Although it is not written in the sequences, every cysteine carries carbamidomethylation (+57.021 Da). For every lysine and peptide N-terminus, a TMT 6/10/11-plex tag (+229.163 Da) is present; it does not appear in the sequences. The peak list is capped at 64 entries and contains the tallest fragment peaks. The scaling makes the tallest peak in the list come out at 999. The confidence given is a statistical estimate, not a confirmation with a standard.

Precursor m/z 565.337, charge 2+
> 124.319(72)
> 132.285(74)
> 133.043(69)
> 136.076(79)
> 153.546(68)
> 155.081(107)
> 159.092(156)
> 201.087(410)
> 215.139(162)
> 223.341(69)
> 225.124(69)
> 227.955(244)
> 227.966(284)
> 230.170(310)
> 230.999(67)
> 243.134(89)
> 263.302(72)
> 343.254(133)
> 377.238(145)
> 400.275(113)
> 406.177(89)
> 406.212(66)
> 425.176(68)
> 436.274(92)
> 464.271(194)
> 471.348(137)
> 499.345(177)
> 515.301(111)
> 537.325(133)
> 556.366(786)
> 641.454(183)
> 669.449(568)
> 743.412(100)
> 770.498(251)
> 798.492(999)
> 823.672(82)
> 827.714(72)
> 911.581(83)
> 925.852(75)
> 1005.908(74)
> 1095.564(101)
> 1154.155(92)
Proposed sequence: IGVGLELEA
Est. probability: 0.99
Modifications: only the fixed ones
Intensity explained: 61%
Bond coverage: 7 of 8
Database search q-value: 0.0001
Protein match: Voltage-dependent anion-selective channel (porin, Q94920)
Protein positions: 274-282
Protein's organism: Drosophila melanogaster
Matched peaks:
m/z 343.25: b_1
m/z 400.28: b_2
m/z 499.35: b_3
m/z 556.37: b_4
m/z 669.45: b_5
m/z 798.49: b_6
m/z 911.58: b_7
m/z 201.09: y_2-H2O
m/z 471.35: a_3
m/z 641.45: a_5
m/z 770.50: a_6
m/z 215.14: internal LE-CO
m/z 225.12: internal LE-H2O
m/z 243.13: internal LE
m/z 230.17: intact tag

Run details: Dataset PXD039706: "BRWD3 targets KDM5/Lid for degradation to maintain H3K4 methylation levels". The sample under study is from Drosophila melanogaster. Sample conditions: material: embryos; time: 18-24 h after egg laying; extract: anti-HA immunoprecipitation; mixed conditions: BRWD3-HA IP and Oregon-R control IP, 3 replicates each. Protease for the digest: trypsin. Instrument: Orbitrap Fusion; fragmentation: HCD.